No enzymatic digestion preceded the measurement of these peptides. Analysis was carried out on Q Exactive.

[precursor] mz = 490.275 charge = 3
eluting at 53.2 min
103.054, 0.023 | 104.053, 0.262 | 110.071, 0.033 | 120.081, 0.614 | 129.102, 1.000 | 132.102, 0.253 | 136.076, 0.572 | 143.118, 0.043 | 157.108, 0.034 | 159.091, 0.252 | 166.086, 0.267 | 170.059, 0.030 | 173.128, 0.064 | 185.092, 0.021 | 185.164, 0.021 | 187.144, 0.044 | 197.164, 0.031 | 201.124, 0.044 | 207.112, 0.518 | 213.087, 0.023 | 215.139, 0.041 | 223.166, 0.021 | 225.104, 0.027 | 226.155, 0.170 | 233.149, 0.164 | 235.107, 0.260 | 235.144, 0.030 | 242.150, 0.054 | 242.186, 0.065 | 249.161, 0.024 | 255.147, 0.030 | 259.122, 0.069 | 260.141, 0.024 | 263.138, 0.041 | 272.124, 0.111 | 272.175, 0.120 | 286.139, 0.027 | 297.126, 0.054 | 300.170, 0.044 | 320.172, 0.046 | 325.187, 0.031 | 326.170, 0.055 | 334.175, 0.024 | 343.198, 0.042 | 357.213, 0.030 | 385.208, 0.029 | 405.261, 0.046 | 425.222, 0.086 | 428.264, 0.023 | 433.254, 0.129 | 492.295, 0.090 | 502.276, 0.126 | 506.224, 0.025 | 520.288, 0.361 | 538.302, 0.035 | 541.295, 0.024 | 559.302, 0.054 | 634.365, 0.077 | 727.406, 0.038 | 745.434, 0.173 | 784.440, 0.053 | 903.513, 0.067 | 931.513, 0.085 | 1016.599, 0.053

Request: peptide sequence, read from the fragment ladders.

The uncharged mass of the precursor at m/z 490.275 (3+) is 1467.803 Da.

The y series is read from the C-terminus and starts from water plus a proton (19.018):
y1 166.086: +147.068 = F
y2 297.126: +131.040 = M
y3 425.222: +128.096 = K
y4 538.302: +113.080 = L/I
Step from the final y ion to the whole peptide (MH+): 930.51 = residues not identified by this step

Here is the b series, read from the N-terminus and starting from a proton (1.007):
b2 320.172: +319.165 = tentatively R + Y, order unknown
b3 433.254: +113.082 = L/I
b4 520.288: +87.034 = S
b6 745.434: +225.146 = tentatively K + P, order unknown
b7 931.513: +186.079 = W

These steps get as far as [319.165]LS[225.146]WLKMF, leaving the gaps open. L is written for L/I.

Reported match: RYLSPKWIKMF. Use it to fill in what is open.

319.165 = RY (calculated 319.164)
225.146 = PK (calculated 225.148)
Whole peptide: calculated 1467.806 Da, measured 1467.803.

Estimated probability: 99%
Marked peaks:
* 104.053 = imm. M
* 120.081 = imm. F
* 136.076 = imm. Y
* 159.091 = imm. W
* 166.086 = y1
* 173.128 = LS-CO internal
* 185.092 = SP internal
* 201.124 = LS internal
* 226.155 = PK internal
* 242.186 = IK internal
* 260.141 = KM internal
* 297.126 = y2
* 300.170 = b5-H2O²⁺
* 320.172 = b2
* 405.261 = a3
* 425.222 = y3
* 428.264 = KWI internal
* 433.254 = b3
* 492.295 = a4
* 502.276 = b4-H2O
* 520.288 = b4
* 538.302 = y4
* 559.302 = WIKM internal
* 745.434 = b6
* 903.513 = a7
* 931.513 = b7